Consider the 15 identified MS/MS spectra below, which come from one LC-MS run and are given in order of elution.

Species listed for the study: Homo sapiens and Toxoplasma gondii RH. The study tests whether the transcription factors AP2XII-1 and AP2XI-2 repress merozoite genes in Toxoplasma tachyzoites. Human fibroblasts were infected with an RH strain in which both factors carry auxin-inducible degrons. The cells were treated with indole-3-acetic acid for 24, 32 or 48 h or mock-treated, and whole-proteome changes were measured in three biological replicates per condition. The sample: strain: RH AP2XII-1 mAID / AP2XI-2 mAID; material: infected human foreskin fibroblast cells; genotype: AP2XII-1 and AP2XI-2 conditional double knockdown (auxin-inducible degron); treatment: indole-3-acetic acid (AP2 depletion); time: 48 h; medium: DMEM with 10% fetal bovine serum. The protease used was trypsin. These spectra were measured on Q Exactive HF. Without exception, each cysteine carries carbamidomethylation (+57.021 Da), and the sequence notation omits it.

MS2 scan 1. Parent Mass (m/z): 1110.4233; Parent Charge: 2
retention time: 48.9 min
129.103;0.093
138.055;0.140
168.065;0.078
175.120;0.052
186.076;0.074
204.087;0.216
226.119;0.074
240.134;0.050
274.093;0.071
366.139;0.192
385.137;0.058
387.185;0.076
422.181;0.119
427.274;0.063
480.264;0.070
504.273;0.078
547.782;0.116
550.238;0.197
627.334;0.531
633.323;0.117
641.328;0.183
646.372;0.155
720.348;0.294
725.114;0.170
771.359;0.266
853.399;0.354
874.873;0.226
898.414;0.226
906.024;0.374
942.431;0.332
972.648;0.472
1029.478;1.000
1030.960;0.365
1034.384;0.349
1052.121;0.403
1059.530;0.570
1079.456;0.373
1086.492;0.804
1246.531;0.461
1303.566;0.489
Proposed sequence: [-17.0265]-QESGCEENGCGPPDAVQSCR
Reliability: 90%
Mods: cyclisation to pyroglutamate on the N-terminus; Calculated mass: 2218.8314 Da; Precursor mass error: +0.3 ppm; Bonds covered: 9 of 19; From protein: Micronemal protein 6 (MIC6, Q9XYH7)
Fragment matches: 175.120 = y1+, 385.137 = b4+, 422.181 = y3+, 550.238 = y4+, 720.348 = y6+, 1029.478 = y9+, 1086.492 = y10+, 1246.531 = y11+, 1303.566 = y12+

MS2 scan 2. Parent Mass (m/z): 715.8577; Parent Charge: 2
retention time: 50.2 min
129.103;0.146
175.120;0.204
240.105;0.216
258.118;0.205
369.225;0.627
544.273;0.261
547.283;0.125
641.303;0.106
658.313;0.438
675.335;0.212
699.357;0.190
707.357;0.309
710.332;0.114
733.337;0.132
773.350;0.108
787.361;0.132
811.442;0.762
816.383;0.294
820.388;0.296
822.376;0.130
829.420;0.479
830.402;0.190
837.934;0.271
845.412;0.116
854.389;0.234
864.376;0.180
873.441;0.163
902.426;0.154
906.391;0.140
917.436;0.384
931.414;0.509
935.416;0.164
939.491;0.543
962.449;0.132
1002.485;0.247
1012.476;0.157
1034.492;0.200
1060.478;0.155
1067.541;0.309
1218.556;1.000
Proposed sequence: SFEQQGQSAVPPR
Reliability: 90%
Mods: none; Calculated mass: 1429.6950 Da; Precursor mass error: +4.1 ppm; Bonds covered: 5 of 12; From protein: ubiquitinyl hydrolase 1 (BN1205_049450, B9Q0S6)
Fragment matches: 175.120 = y1+, 369.225 = y3+, 811.442 = y8+, 939.491 = y9+, 1067.541 = y10+

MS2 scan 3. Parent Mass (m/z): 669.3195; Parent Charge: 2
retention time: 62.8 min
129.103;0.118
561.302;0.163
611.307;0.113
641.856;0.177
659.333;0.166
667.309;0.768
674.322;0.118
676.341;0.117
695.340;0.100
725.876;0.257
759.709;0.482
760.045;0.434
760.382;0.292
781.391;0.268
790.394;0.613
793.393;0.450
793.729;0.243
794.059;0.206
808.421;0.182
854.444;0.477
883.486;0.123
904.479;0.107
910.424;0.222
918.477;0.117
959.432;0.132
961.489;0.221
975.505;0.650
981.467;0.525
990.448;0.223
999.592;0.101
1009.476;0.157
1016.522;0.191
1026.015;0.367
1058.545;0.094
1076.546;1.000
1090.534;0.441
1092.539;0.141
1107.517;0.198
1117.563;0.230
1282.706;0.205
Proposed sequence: NM[+15.9949]TGEDLDLSVK
Reliability: 90%
Mods: oxidation on M2; Calculated mass: 1336.6180 Da; Precursor mass error: +4.8 ppm; Bonds covered: 3 of 11; From protein: Rab GDP dissociation inhibitor (BN1205_047060, B9PUM5)
Fragment matches: 129.103 = y1-H2O+, 918.477 = y8+, 975.505 = y9+, 1058.545 = y10-H2O+, 1076.546 = y10+

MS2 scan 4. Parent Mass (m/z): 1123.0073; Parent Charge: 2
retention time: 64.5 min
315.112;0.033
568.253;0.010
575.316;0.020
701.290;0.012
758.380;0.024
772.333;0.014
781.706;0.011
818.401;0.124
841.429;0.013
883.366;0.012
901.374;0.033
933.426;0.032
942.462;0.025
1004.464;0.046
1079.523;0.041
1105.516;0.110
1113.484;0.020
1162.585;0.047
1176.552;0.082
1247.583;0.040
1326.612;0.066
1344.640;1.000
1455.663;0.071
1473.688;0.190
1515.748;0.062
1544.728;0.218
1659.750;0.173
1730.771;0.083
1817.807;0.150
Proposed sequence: GPCLSADAEPAATADNETLEGR
Reliability: 99%
Mods: only the fixed ones; Calculated mass: 2243.9965 Da; Precursor mass error: +1.6 ppm; Bonds covered: 14 of 21
Fragment matches: 315.112 = b3+, 568.253 = b6-H2O+, 575.316 = y5+, 701.290 = b7+, 772.333 = b8+, 818.401 = y7+, 883.366 = b9-H2O+, 901.374 = b9+, 933.426 = y8+, 1004.464 = y9+, 1105.516 = y10+, 1176.552 = y11+, 1247.583 = y12+, 1326.612 = y13-H2O+, 1344.640 = y13+, 1455.663 = y14-H2O+, 1473.688 = y14+, 1544.728 = y15+, 1659.750 = y16+, 1730.771 = y17+, 1817.807 = y18+

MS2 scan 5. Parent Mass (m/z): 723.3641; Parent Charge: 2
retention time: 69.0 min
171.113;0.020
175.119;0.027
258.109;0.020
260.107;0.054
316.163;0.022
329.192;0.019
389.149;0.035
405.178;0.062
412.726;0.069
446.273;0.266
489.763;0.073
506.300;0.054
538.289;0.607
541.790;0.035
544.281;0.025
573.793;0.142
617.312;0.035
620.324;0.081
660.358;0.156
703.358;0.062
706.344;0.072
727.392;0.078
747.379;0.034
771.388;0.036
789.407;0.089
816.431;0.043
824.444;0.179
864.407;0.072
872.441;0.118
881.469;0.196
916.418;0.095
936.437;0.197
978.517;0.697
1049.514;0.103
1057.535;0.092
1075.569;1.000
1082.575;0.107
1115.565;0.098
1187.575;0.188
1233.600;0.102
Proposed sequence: DGPTPPGPPGPFPGR
Reliability: 99%
Mods: none; Calculated mass: 1444.7099 Da; Precursor mass error: +2.6 ppm; Bonds covered: 7 of 14; From protein: Tyrosine specific protein phosphatases domain-containing protein (BN1205_107210, B9QM93)
Fragment matches: 175.119 = y1+, 329.192 = y3+, 412.726 = y8++, 489.763 = y10++, 538.289 = y11++, 727.392 = y7+, 824.444 = y8+, 881.469 = y9+, 978.517 = y10+, 1075.569 = y11+

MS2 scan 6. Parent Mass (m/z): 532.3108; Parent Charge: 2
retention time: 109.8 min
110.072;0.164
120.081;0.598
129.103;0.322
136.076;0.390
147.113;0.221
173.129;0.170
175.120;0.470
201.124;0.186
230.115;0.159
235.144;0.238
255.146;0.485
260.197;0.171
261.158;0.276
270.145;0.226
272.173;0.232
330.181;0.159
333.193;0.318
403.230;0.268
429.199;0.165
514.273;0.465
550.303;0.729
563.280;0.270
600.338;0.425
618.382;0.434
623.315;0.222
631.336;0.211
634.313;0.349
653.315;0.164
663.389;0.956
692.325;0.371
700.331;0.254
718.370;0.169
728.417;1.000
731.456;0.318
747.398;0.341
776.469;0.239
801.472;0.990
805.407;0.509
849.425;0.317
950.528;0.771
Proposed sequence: LSSLLFAANK
Reliability: 99%
Mods: none; Calculated mass: 1062.6073 Da; Precursor mass error: -0.3 ppm; Bonds covered: 8 of 9
Fragment matches: 120.081 = imm F, 129.103 = y1-H2O+, 147.113 = y1+, 173.129 = a2+, 201.124 = b2+, 261.158 = y2+, 270.145 = b3-H2O+, 403.230 = y4+, 550.303 = y5+, 663.389 = y6+, 776.469 = y7+, 950.528 = y9+

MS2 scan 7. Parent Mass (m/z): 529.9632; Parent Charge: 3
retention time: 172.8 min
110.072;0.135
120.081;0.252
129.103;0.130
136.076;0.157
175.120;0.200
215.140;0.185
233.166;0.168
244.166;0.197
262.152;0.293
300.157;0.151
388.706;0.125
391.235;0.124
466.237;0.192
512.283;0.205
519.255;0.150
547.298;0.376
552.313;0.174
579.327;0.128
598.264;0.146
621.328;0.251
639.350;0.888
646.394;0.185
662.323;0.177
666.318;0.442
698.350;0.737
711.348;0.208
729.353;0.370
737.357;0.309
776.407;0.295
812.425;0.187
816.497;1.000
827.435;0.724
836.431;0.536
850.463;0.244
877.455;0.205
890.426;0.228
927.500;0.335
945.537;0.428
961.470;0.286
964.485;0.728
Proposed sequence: LFLLHQVAFAADSR
Reliability: 99%
Mods: none; Calculated mass: 1586.8569 Da; Precursor mass error: +6.8 ppm; Bonds covered: 7 of 13; From protein: Periodic tryptophan protein PWP2, putative (BN1205_050280, A0A0F7UU59)
Fragment matches: 110.072 = imm H, 120.081 = imm F, 175.120 = y1+, 233.166 = a2+, 262.152 = y2+, 519.255 = y5+, 666.318 = y6+, 737.357 = y7+, 836.431 = y8+, 964.485 = y9+
Looks chimeric with: IEGLLAAFPK, 2+, precursor 529.82. Ions: 244.166 = y2+, 300.157 = b3+, 391.235 = y3+, 646.394 = y6+, 816.497 = y8+

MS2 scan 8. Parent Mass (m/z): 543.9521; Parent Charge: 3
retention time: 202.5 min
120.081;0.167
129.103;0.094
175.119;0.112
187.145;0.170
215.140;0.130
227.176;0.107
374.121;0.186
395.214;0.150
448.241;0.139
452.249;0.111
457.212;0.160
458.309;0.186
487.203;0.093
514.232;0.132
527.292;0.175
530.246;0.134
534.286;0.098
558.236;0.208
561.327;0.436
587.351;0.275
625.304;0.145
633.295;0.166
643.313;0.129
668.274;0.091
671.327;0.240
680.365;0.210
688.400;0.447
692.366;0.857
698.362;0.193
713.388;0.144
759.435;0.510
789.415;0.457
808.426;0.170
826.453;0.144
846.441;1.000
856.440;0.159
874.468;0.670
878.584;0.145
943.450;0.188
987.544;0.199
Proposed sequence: LADEELLGPMLDVSK
Reliability: 99%
Mods: none; Calculated mass: 1628.8331 Da; Precursor mass error: +0.8 ppm; Bonds covered: 7 of 14
Fragment matches: 129.103 = y1-H2O+, 374.121 = internal DEE, 395.214 = y7++, 448.241 = y4+, 457.212 = internal PMLD, 487.203 = internal DEEL, 530.246 = a5+, 558.236 = b5+, 561.327 = y5+, 643.313 = internal PMLDVS, 671.327 = b6+, 692.366 = y6+, 789.415 = y7+, 846.441 = y8+
Looks chimeric with: TLAVNAALDATELVAR, 3+, precursor 543.31. Ions: 175.119 = y1+, 215.140 = b2+, 458.309 = y4+, 587.351 = y5+, 688.400 = y6+, 759.435 = y7+, 874.468 = y8+, 987.544 = y9+

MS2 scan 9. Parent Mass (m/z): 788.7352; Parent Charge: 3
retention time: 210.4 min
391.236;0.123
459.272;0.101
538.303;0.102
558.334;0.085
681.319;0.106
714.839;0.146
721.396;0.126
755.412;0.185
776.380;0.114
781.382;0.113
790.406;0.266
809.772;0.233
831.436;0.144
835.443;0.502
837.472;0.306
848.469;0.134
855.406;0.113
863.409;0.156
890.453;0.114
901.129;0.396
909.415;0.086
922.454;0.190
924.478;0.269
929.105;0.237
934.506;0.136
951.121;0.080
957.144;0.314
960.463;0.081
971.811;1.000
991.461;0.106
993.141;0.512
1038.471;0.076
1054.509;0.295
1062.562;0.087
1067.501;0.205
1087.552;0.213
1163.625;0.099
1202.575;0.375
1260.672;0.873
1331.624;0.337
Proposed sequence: DEGTVGEGFVIPTQVNYVGLGGR
Reliability: 90%
Mods: none; Calculated mass: 2363.1757 Da; Precursor mass error: +3.4 ppm; Bonds covered: 8 of 22
Fragment matches: 459.272 = y5+, 558.334 = y6+, 721.396 = y7+, 835.443 = y8+, 934.506 = y9+, 1062.562 = y10+, 1163.625 = y11+, 1260.672 = y12+
Looks chimeric with: FPEDYSGIEFPFK, 2+, precursor 788.38. Ions: 391.236 = y3+, 538.303 = y4+, 924.478 = y8+, 1087.552 = y9+, 1202.575 = y10+

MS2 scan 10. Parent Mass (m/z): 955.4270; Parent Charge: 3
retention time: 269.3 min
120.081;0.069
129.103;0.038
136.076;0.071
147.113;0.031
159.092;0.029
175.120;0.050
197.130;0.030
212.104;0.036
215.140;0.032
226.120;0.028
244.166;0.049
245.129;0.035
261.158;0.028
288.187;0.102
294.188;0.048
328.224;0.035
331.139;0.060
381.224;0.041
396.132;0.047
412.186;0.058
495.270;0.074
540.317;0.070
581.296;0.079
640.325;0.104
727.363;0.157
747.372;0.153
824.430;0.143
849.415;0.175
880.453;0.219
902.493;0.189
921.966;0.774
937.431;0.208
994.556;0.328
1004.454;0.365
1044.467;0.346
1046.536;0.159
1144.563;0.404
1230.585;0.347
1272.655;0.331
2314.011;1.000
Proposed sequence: GICM[+15.9949]ACNTTESYSTMFSWLINHPK
Reliability: 85%
Mods: oxidation on M4; Calculated mass: 2863.2438 Da; Precursor mass error: +5.4 ppm; Bonds covered: 7 of 23; From protein: Exportin 7, putative (BN1205_053090, B9PYV2)
Fragment matches: 120.081 = imm F, 129.103 = y1-H2O+, 136.076 = imm Y, 147.113 = y1+, 159.092 = imm W, 244.166 = y2+, 331.139 = b3+, 381.224 = y3+, 495.270 = y4+, 994.556 = y8+, 1272.655 = y10+

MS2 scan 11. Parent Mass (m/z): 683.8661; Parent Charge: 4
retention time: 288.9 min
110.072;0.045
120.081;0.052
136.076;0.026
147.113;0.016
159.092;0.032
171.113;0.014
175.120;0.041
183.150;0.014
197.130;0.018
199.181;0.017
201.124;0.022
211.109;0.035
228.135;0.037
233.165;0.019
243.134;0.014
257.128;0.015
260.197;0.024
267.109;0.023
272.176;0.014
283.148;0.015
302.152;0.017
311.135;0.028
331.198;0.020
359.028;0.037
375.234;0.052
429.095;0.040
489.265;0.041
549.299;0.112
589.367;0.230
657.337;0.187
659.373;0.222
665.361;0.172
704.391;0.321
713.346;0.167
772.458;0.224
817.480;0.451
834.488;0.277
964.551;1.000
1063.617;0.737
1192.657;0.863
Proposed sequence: VQQAQDLDHIIAAHEVFLDTIISR
Reliability: 90%
Mods: none; Calculated mass: 2731.4293 Da; Precursor mass error: +2.2 ppm; Bonds covered: 10 of 23; From protein: Gamma-tubulin complex component 3 (TUBGCP3, Q96CW5)
Fragment matches: 110.072 = imm H, 120.081 = imm F, 175.120 = y1+, 201.124 = internal IS, 211.109 = b2-NH3+, 228.135 = b2+, 267.109 = internal HE, 375.234 = y3+, 589.367 = y5+, 665.361 = y11++, 704.391 = y6+, 817.480 = y7+, 964.551 = y8+, 1063.617 = y9+, 1192.657 = y10+

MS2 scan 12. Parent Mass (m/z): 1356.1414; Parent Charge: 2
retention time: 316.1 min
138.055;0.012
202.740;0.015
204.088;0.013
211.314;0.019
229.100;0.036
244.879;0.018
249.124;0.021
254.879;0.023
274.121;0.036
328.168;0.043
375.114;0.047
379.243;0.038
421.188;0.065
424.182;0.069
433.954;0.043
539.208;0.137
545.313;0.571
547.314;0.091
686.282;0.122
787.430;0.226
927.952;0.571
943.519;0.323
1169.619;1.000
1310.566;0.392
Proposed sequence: FTMCLFGPPNDDFPEGVELPMVAK
Reliability: 90%
Mods: only the fixed ones; Calculated mass: 2710.2481 Da; Precursor mass error: +7.4 ppm; Bonds covered: 6 of 23
Fragment matches: 229.100 = internal PM, 249.124 = b2+, 274.121 = internal CL, 328.168 = internal PMV, 421.188 = internal CLF, 424.182 = internal PPND, 539.208 = internal PPNDD, 545.313 = y5+, 686.282 = internal PPNDDF, 787.430 = y7+, 927.952 = y17++, 943.519 = y9+, 1169.619 = y11+

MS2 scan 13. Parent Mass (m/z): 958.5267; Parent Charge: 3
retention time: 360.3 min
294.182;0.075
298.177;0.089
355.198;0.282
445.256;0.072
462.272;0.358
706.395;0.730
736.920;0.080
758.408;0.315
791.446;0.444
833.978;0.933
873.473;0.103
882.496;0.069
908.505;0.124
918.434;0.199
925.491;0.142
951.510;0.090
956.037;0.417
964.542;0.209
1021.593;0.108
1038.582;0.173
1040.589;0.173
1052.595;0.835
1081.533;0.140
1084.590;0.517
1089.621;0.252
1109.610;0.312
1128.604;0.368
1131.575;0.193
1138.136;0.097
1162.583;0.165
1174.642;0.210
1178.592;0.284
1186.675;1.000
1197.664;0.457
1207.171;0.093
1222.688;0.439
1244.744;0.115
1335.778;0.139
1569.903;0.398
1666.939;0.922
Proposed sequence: [+42.0106]-AAIGM[+15.9949]PPHILALFQARPPLDPFPAFK
Reliability: 90%
Mods: acetylation on the N-terminus and oxidation on M5; Calculated mass: 2872.5462 Da; Precursor mass error: +4.2 ppm; Bonds covered: 10 of 25; From protein: RNA recognition motif-containing protein (BN1205_044210, B9Q072)
Fragment matches: 294.182 = y2+, 298.177 = b3+, 355.198 = b4+, 445.256 = internal PPHI, 462.272 = y4+, 706.395 = y6+, 873.473 = b16++, 956.037 = y17-NH3++, 964.542 = y17++, 1084.590 = b20++, 1089.621 = y19++, 1128.604 = y10+, 1138.136 = y20++, 1186.675 = y21++, 1197.664 = b22-H2O++

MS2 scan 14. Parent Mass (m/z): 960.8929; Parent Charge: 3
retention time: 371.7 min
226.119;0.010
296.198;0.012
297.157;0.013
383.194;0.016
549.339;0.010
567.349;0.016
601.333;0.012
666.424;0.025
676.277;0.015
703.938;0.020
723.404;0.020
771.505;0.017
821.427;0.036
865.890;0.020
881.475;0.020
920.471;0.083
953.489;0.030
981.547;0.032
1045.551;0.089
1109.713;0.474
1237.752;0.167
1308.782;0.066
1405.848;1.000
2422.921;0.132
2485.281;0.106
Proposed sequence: DAQPVVLSAVPVEGLPAGAPQLLALLSVR
Reliability: 90%
Mods: none; Calculated mass: 2879.6484 Da; Precursor mass error: +2.9 ppm; Bonds covered: 7 of 28
Fragment matches: 226.119 = internal QP, 296.198 = internal PVV, 297.157 = internal AQP, 383.194 = internal PVEG, 567.349 = internal PVVLSA, 723.404 = b7+, 771.505 = y7+, 881.475 = b9+, 1109.713 = y10+, 1237.752 = y12+, 1308.782 = y13+, 1405.848 = y14+

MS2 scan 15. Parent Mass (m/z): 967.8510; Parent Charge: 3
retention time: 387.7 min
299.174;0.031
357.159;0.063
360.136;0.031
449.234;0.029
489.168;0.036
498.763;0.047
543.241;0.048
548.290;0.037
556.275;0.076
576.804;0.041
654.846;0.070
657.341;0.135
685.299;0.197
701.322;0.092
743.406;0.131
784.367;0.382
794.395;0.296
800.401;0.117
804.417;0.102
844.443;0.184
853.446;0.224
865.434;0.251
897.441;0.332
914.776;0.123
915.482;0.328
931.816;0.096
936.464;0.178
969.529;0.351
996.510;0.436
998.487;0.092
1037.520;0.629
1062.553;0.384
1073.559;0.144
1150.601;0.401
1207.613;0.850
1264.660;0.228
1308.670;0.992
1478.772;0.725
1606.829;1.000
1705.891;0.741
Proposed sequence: TVPVCQAEVLVVGAGLTGLTAAHTFFSR
Reliability: 90%
Mods: only the fixed ones; Calculated mass: 2900.5218 Da; Precursor mass error: +3.2 ppm; Bonds covered: 11 of 27; From protein: Protoporphyrinogen oxidase (BN1205_020000, B9PIE2)
Fragment matches: 299.174 = internal GAGL, 357.159 = internal PVC, 360.136 = internal CQA, 654.846 = y12++, 657.341 = y5+, 685.299 = internal PVCQAE, 794.395 = y6+, 844.443 = y17-H2O++, 853.446 = y17++, 865.434 = y7+, 936.464 = y8+, 1037.520 = y9+, 1150.601 = y10+, 1207.613 = y11+, 1308.670 = y12+, 1478.772 = y14+, 1606.829 = y16+, 1705.891 = y17+